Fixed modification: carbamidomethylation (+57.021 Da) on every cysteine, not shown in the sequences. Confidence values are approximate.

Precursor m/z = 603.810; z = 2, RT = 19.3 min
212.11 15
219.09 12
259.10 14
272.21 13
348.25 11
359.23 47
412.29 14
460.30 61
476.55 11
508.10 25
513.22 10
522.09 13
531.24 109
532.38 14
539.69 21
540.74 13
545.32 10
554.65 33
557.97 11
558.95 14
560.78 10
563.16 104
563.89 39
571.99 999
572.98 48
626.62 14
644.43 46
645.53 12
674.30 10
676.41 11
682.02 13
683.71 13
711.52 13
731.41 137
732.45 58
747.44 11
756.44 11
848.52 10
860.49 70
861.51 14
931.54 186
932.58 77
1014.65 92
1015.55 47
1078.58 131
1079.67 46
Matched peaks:
- y3, 359.23
- y4, 460.30
- y5, 531.24
- y5 iso1, 532.38
- y10++, 539.69
- b5, 563.16
- y6, 644.43
- y6 iso1, 645.53
- b6, 676.41
- y7, 731.41
- y7 iso1, 732.45
- b7, 747.44
- y8, 860.49
- y8 iso1, 861.51
- y9, 931.54
- y9 iso1, 932.58
- b10-H2O, 1014.65
- y10, 1078.58
- y10 iso1, 1079.67
Best candidate: KM(+15.99)AESLATSPR
P(correct): 0.99
Modified residues: oxidation on M2
Chemical formula: C49H87N15O18S
Calculated monoisotopic mass: 1205.6074 Da
Backbone bonds with an ion: 8 of 10
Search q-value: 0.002
From protein: Penicillin-binding protein activator LpoB (MXAN_5684, Q1D0K1)
Residues: 54-64
Measured neutral mass: 1205.605 Da

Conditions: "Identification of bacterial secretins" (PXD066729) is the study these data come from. Cell envelopes isolated by mechanical breakage and differential centrifugation, Triton X-100 autolysis, ultracentrifugation, CsCl and sucrose gradients; nozzle-enriched fractions or SDS-PAGE bands trypsin-digested; label-free LC-MS/MS on Orbitrap Elite. Conditions of this sample: organism: Oscillatoria lutea; material: cell envelope. Proteolysis: trypsin. Fragment spectra were generated by CID and measured on LTQ Orbitrap Elite. Fragment m/z values are accurate only to about 0.5.